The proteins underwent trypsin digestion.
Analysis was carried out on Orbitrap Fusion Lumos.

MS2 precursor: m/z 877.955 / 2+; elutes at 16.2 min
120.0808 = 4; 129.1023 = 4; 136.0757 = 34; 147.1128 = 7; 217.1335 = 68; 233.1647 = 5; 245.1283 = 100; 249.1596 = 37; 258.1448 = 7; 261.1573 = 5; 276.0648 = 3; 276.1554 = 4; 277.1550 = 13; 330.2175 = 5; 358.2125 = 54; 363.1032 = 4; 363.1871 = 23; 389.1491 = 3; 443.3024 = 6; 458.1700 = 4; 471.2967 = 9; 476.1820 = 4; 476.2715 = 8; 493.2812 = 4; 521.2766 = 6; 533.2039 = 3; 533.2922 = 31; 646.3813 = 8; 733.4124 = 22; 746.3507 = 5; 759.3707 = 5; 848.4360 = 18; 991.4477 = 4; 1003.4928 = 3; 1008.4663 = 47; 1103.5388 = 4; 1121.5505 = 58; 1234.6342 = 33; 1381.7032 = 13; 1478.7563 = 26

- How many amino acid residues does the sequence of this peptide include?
  15 amino acid residues.

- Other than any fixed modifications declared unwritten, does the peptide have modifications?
  Yes. Modification list: carbamidomethylation on C7.

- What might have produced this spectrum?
  #1 YLPFILC(+57.02)DSLGLSEK	confident

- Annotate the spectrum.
  147.1128 y_1 | 276.1554 y_2 | 363.1871 y_3 | 476.2715 y_4 | 533.2922 y_5 | 646.3813 y_6 | 733.4124 y_7 | 848.4360 y_8 | 1008.4663 y_9 | 1121.5505 y_10 | 1234.6342 y_11 | 1381.7032 y_12 | 1478.7563 y_13 | 277.1550 b_2 | 521.2766 b_4 | 129.1023 y_1-18 | 258.1448 y_2-18 | 991.4477 y_9-17 | 1103.5388 y_10-18 | 249.1596 a_2 | 493.2812 a_4 | 217.1335 PF-28 internal | 233.1647 FI-28 internal | 245.1283 PF internal | 261.1573 FI internal | 276.0648 C(+57.02)D internal | 358.2125 LPF internal | 389.1491 LC(+57.02)D internal | 471.2967 LPFI internal | 476.1820 LC(+57.02)DS internal | 746.3507 PFILC(+57.02)D internal | 120.0808 imm F | 136.0757 imm Y

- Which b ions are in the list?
  b2 and b4.

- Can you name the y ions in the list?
  y1, y2, y3, y4, y5, y6, y7, y8, y9, y10, y11, y12 and y13.